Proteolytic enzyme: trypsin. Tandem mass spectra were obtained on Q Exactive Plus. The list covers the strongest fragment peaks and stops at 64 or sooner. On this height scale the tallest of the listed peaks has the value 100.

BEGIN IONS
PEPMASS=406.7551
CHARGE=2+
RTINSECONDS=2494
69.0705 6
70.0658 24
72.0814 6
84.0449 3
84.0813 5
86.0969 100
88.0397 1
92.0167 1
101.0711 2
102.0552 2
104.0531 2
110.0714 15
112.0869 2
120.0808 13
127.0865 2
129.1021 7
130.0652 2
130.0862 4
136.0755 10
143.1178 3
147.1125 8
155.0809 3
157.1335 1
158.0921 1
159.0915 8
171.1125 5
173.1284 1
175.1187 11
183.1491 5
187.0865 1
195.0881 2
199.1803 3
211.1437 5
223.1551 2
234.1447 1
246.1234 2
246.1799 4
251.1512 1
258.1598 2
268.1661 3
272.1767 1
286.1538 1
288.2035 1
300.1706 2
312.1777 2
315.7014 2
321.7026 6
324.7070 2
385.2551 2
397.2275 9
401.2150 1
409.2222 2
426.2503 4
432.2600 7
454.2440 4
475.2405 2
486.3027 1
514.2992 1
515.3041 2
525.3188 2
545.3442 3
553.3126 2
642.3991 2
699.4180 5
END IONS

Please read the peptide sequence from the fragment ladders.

The precursor at m/z 406.7551 with charge 2+ has a neutral mass of 811.496 Da.

y ladder, read from the C-terminal end, beginning with water plus a proton (19.018):
y1 147.1125: +128.0947 = K
y2 246.1799: +99.0674 = V
y3 432.2600: +186.0801 = W
y4 545.3442: +113.0842 = L/I
y5 642.3991: +97.0549 = P
y6 699.4180: +57.0189 = G
Whole peptide (MH+) minus the last y ion: 113.08 = L/I

b series read N-terminus first; origin at a proton (1.007):
b2 171.1125: +170.1052 = possibly A + V, or G + L/I
b3 268.1661: +97.0536 = P

The sequence assigned to this spectrum is IGPLWVK, and its computed mass is 811.496 Da. The masses do not tell L from I, so that choice is not read from the ladders.

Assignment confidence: 99%
Fragment assignments: 70.07 -> immonium P, 72.08 -> immonium V, 84.08 -> immonium K-NH3, 86.10 -> immonium L/I, 127.09 -> int(GP-CO), 129.10 -> y1-H2O, 130.09 -> y1-NH3, 143.12 -> a2, 147.11 -> y1, 155.08 -> int(GP), 159.09 -> immonium W, 171.11 -> b2, 183.15 -> int(PL-CO), 211.14 -> int(PL), 246.18 -> y2, 258.16 -> int(WV-CO), 268.17 -> b3, 272.18 -> int(LW-CO), 286.15 -> int(WV), 300.17 -> int(LW), 321.70 -> y5++, 432.26 -> y3, 454.24 -> int(GPLW), 545.34 -> y4, 642.40 -> y5, 699.42 -> y6